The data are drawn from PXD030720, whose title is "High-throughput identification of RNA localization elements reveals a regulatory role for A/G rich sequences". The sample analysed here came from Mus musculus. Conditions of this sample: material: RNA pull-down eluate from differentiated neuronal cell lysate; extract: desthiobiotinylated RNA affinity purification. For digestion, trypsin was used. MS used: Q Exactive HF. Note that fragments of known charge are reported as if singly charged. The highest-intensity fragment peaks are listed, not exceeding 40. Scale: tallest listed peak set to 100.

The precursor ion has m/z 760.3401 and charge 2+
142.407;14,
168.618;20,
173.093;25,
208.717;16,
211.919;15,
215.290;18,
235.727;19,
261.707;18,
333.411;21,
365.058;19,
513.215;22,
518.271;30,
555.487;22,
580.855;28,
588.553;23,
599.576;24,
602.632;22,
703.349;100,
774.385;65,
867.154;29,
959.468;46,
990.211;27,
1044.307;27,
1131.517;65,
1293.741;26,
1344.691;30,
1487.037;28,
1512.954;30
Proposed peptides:
* TASEGDGGAAGGAGTAGGR: 0.90
Monoisotopic mass: 1518.6659 Da
Error: -0.2 ppm
Intensity explained: 40%
Backbone bonds with an ion: 6 of 18
Taxon: Mus musculus
Observed mass: 1518.666 Da
Residues the ladder does not order: T1-A2, S3-E4, G5-D6, G7-A9, G11-A13, G14-R19
Labelled peaks:
| m/z | ion |
|---|---|
| 173.093 | b2 |
| 518.271 | y6 |
| 703.349 | y9 |
| 774.385 | y10 |
| 959.468 | y13 |
| 1131.517 | y15 |